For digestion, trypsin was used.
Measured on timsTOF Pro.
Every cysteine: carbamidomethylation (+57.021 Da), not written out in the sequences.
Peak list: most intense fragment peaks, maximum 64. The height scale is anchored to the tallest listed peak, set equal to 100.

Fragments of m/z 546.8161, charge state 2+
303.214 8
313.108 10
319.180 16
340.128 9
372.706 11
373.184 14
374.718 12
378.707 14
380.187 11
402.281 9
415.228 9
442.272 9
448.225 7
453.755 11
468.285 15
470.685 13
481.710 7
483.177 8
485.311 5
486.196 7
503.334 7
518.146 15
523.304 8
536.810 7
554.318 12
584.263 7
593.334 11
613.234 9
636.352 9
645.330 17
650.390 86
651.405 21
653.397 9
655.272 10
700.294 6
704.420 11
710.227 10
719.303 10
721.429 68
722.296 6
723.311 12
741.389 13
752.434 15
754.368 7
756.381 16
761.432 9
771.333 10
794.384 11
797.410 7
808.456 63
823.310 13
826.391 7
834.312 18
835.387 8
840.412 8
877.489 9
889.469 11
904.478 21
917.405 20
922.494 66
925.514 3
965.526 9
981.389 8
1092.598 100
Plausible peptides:
1) GLNSAFTVRK 0.99
Mods: none
Formula: C48H81N15O14
Calculated mass: 1091.6087 Da
Mass error: +8.1 ppm
Bond coverage: 7 of 9
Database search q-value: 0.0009
Observed mass: 1091.618 Da
Peak annotations: {"y2": 303.214, "y3": 402.281, "y4-H2O": 485.311, "y4": 503.334, "y5": 650.390, "y6-NH3": 704.420, "y6": 721.429, "y7": 808.456, "y8-H2O": 904.478, "y8": 922.494}